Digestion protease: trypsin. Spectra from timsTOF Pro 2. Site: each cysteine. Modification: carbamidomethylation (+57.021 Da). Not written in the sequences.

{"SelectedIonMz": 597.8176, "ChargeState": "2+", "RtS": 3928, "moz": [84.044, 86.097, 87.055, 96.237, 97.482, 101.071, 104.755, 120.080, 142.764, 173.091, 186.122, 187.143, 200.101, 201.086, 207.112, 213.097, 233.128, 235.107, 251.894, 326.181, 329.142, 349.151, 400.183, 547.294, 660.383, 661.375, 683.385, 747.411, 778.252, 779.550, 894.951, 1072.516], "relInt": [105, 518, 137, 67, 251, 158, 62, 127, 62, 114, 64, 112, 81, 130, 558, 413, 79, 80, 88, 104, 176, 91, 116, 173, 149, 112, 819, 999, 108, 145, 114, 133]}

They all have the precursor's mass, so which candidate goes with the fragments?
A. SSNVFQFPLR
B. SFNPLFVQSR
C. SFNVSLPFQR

SFNVSLPFQR, candidate C. Matching b and y ions: 1 for A, 2 for B and 5 for C.

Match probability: 0.99
Ion assignments: immonium Q-NH3 84.044; immonium L/I 86.097; immonium N 87.055; immonium Q 101.071; immonium F 120.080; a2 207.112; b2 235.107; b3 349.151; y4 547.294; y5 660.383; y6 747.411